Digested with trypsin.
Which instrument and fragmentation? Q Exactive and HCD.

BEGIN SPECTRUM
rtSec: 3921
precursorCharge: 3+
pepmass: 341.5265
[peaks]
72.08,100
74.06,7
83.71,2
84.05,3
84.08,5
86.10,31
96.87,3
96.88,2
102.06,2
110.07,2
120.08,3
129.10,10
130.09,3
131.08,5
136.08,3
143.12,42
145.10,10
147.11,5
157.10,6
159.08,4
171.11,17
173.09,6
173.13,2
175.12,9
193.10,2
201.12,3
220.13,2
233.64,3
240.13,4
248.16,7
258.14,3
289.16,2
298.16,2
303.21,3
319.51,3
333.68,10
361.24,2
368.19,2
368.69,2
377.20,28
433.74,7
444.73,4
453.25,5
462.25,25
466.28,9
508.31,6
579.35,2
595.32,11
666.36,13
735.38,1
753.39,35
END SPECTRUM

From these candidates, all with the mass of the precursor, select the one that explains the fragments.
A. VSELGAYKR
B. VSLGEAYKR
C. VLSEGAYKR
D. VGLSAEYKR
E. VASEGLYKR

Best fit: D
The counts of b and y ions that match are 5 for A, 7 for B, 5 for C, 13 for D and 8 for E.

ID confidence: secure, 99%
Explained peaks: 175.12 [y1 +R] | 303.21 [y2 +K] | 466.28 [y3 +Y] | 233.64 [y3++] | 595.32 [y4 +E] | 298.16 [y4++] | 666.36 [y5 +A] | 333.68 [y5++] | 753.39 [y6 +S] | 377.20 [y6++] | 433.74 [y7++ +L] | 462.25 [y8++ +G] | 157.10 [b2 +VG] | 289.16 [y4-H2O++] | 735.38 [y6-H2O] | 368.19 [y6-H2O++] | 453.25 [y8-H2O++] | 129.10 [a2] | 131.08 [int(SA-CO)] | 143.12 [int(GL-CO)] | 159.08 [int(SA)] | 171.11 [int(GL)] | 173.13 [int(LS-CO)] | 201.12 [int(LS)] | 240.13 [int(GLS-H2O)] | 258.14 [int(GLS)] | 72.08 [V immonium] | 84.05 [E-H2O immonium] | 84.08 [K-NH3 immonium] | 86.10 [L/I immonium] | 102.06 [E immonium] | 136.08 [Y immonium]